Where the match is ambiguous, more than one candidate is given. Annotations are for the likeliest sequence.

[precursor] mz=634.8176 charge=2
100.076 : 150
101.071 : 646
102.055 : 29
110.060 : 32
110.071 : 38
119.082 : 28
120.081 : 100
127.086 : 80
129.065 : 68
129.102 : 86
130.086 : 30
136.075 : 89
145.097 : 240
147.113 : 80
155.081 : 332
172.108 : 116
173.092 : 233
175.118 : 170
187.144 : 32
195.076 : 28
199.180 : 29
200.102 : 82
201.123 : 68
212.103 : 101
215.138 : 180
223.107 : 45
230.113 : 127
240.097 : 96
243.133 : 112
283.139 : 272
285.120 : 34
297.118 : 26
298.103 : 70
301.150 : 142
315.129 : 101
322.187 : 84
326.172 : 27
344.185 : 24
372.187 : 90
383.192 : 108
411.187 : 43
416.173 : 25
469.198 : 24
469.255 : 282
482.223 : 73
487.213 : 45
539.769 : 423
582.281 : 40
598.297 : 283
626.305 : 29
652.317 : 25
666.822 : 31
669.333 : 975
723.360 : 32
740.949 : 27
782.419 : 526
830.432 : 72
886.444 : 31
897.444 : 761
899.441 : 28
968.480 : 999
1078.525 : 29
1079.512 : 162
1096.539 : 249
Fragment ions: Imm-Q = 101.071 | Imm-E = 102.055 | Imm-F = 120.081 | a2+ = 145.097 | b2-H2O+ = 155.081 | internal-QA-CO = 172.108 | b2+ = 173.092 | y1+ = 175.118 | internal-QA = 200.102 | internal-TQ-H2O = 212.103 | internal-TQ = 230.113 | b3-H2O+ = 283.139 | b3+ = 301.150 | internal-QAD = 315.129 | y2+ = 322.187 | b4+ = 372.187 | internal-TQAD = 416.173 | b5-H2O+ = 469.198 | y3+ = 469.255 | b5+ = 487.213 | y9-H2O++ = 539.769 | b6-H2O+ = 582.281 | y4+ = 598.297 | parent-NH3++ = 626.305 | y5+ = 669.333 | y6+ = 782.419 | y7+ = 897.444 | y8+ = 968.480 | y9-H2O+ = 1078.525 | y9-NH3+ = 1079.512 | y9+ = 1096.539
Possible sequences:
- ATQADIAEFFR (prob. 99%)
Elemental formula: C57H85N15O18 | Theoretical neutral mass: 1267.6197 Da | Precursor mass error: +0.7 ppm | Bonds covered: 9 of 10 | Species: Nezara viridula | Precursor neutral mass: 1267.621 Da

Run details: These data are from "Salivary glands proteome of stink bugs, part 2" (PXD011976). Organism of origin: Nezara viridula. Sample conditions: material: salivary glands; sex and stage: mature female; extract: soluble protein extract, trypsin digest. The proteins underwent trypsin digestion. Instrument of acquisition: Q Exactive Plus.